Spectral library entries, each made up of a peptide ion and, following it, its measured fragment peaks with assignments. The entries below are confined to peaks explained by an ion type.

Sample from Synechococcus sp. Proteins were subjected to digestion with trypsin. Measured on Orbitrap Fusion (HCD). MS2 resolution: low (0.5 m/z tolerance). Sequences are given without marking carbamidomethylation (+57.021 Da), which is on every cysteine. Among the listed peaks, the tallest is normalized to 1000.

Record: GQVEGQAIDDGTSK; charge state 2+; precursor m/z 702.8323
- 1220.59 (78) "y12 M+1"
- 1219.59 (198) "y12"
- 1201.62 (34) "y12-H2O"
- 1121.52 (114) "y11 M+1"
- 1120.60 (269) "y11"
- 1102.51 (140) "y11-H2O"
- 992.58 (140) "y10 M+1"
- 991.47 (421) "y10"
- 934.48 (38) "y9"
- 917.52 (78) "y9-NH3"
- 807.42 (131) "y8 M+1"
- 806.41 (299) "y8"
- 788.41 (45) "y8-H2O"
- 736.36 (79) "y7 M+1"
- 735.37 (185) "y7"
- 717.36 (34) "y7-H2O"
- 652.25 (40) "b7-H2O"
- 623.25 (146) "y6 M+1"
- 622.33 (341) "y6"
- 507.39 (189) "y5"
- 489.32 (57) "y5-H2O"
- 471.32 (35) "b5"
- 453.24 (43) "b5-H2O"
- 414.23 (67) "b4"
- 397.26 (102) "b4-NH3"
- 396.30 (33) "b4-H2O"
- 392.19 (211) "y4"
- 386.21 (40) "a4"
- 374.26 (68) "y4-H2O"
- 368.34 (99) "y7++"
- 285.17 (155) "b3"
- 268.22 (42) "b3-NH3"
- 257.22 (92) "a3"
- 234.24 (103) "y2"
- 216.17 (55) "y2-H2O"
- 186.11 (1000) "b2"
- 169.12 (362) "b2-NH3"
- 158.20 (32) "a2"
- 147.21 (48) "y1"
- 129.12 (106) "y1-H2O"
Posterior probability: 99%

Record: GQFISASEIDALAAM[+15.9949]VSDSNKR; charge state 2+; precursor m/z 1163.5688
- 1393.71 (150) "y13"
- 1278.65 (130) "y12"
- 1215.70 (292) "b12-NH3"
- 1214.77 (177) "b12-H2O"
- 1095.61 (205) "y10 M+1"
- 1094.65 (351) "y10"
- 1030.60 (556) "b10-H2O"
- 1023.54 (199) "y9"
- 1020.38 (73) "a10"
- 1006.56 (80) "y9-NH3"
- 952.45 (200) "y8"
- 934.53 (79) "y8-H2O"
- 933.47 (76) "b9"
- 916.61 (96) "b9-NH3"
- 915.54 (64) "b9-H2O"
- 805.33 (74) "y7"
- 802.44 (92) "b8-H2O"
- 706.32 (178) "y6"
- 619.42 (100) "y5"
- 604.38 (92) "b6"
- 586.40 (98) "b6-H2O"
- 504.44 (478) "y4"
- 446.38 (151) "b4"
- 417.50 (78) "y3"
- 333.22 (595) "b3"
- 316.28 (105) "b3-NH3"
- 186.07 (1000) "b2"
- 175.19 (278) "y1"
- 169.20 (114) "b2-NH3"
Posterior probability: 99%

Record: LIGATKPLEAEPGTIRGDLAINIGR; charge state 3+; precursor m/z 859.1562
- 1174.89 (101) "y23++"
- 1146.98 (32) "y22++"
- 1111.42 (113) "y21++"
- 1060.87 (128) "y20++"
- 996.82 (1000) "y19++"
- 948.14 (49) "y18++"
- 891.47 (36) "y17++"
- 827.21 (138) "y16++"
- 821.74 (45) "y24+++"
- 783.94 (57) "y23+++"
- 757.63 (15) "y7 M+1"
- 756.51 (53) "y7"
- 727.15 (215) "y14++"
- 438.32 (21) "b5-H2O"
- 284.20 (62) "b3"
- 230.15 (80) "y4++"
- 227.20 (37) "b2"
- 199.27 (66) "a2"
- 175.06 (23) "y1"
Posterior probability: 99%

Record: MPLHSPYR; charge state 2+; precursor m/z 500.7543
- 870.49 (252) "y7 M+1"
- 869.46 (448) "y7"
- 773.45 (257) "y6 M+1"
- 772.45 (462) "y6"
- 754.44 (41) "y6-H2O"
- 660.38 (360) "y5 M+1"
- 659.35 (829) "y5"
- 641.42 (96) "y5-H2O"
- 523.29 (205) "y4 M+1"
- 522.30 (1000) "y4"
- 505.28 (98) "y4-NH3"
- 492.01 (98) "precursor-H2O++"
- 436.31 (128) "y3 M+1"
- 435.31 (836) "y3"
- 426.45 (161) "y7-H2O++"
- 418.28 (128) "y3-NH3"
- 386.91 (103) "y6++"
- 377.73 (116) "y6-H2O++"
- 342.19 (217) "b3"
- 338.20 (70) "y2"
- 330.34 (698) "y5++"
- 324.25 (107) "b3-H2O"
- 229.10 (117) "b2"
- 201.22 (143) "a2"
- 175.11 (321) "y1"
- 157.12 (42) "y1-H2O"
- 136.16 (47) "Y immonium"
Posterior probability: 99%

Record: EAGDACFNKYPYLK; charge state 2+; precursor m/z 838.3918
- 1416.65 (47) "b12"
- 1304.71 (51) "y10 M+1"
- 1303.66 (108) "y10"
- 1233.67 (56) "y9 M+1"
- 1232.62 (155) "y9"
- 1157.55 (72) "b10 M+1"
- 1156.49 (121) "b10"
- 1138.52 (250) "b10-H2O"
- 1073.60 (71) "y8 M+1"
- 1072.67 (252) "y8"
- 993.45 (47) "b9"
- 925.52 (165) "y7"
- 811.61 (127) "y6"
- 774.13 (102) "y13++"
- 738.85 (123) "y12++"
- 733.31 (96) "b7-H2O"
- 684.36 (112) "y5 M+1"
- 683.47 (314) "y5"
- 665.40 (97) "y5-H2O"
- 652.48 (111) "y10++"
- 617.09 (123) "y9++"
- 604.17 (81) "b6"
- 586.31 (102) "b6-H2O"
- 521.42 (156) "y4 M+1"
- 520.39 (1000) "y4"
- 503.33 (52) "y4-NH3"
- 502.42 (50) "y4-H2O"
- 426.22 (233) "b5-H2O"
- 424.23 (86) "y3 M+1"
- 423.32 (233) "y3"
- 406.22 (60) "y3-NH3"
- 355.15 (306) "b4-H2O"
- 260.21 (458) "y2"
- 243.17 (129) "y2-NH3"
- 242.27 (82) "y2-H2O"
- 201.19 (109) "b2"
- 183.06 (246) "b2-H2O"
- 173.11 (370) "a2"
- 147.14 (348) "y1"
- 136.10 (140) "Y immonium"
- 129.13 (339) "y1-H2O"
Posterior probability: 99%

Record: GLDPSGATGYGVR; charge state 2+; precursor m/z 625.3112
- 1080.60 (70) "y11 M+1"
- 1079.52 (111) "y11"
- 965.48 (474) "y10 M+1"
- 964.50 (1000) "y10"
- 946.54 (67) "y10-H2O"
- 868.43 (481) "y9 M+1"
- 867.46 (998) "y9"
- 849.52 (90) "y9-H2O"
- 781.45 (294) "y8 M+1"
- 780.47 (732) "y8"
- 762.50 (35) "y8-H2O"
- 724.44 (75) "y7 M+1"
- 723.45 (219) "y7"
- 653.38 (127) "y6 M+1"
- 652.42 (444) "y6"
- 635.36 (30) "y6-NH3"
- 598.26 (16) "b7"
- 552.37 (69) "y5 M+1"
- 551.37 (299) "y5"
- 534.32 (27) "y5-NH3"
- 495.42 (15) "y4 M+1"
- 494.35 (76) "y4"
- 482.96 (524) "y10++"
- 473.94 (83) "y10-H2O++"
- 331.29 (106) "y3"
- 313.19 (86) "y3-H2O"
- 286.16 (153) "b3"
- 274.25 (20) "y2"
- 268.26 (21) "b3-H2O"
- 175.12 (131) "y1"
- 171.14 (342) "b2"
- 157.11 (156) "y1-H2O"
- 143.10 (663) "a2"
- 136.16 (21) "Y immonium"
Posterior probability: 99%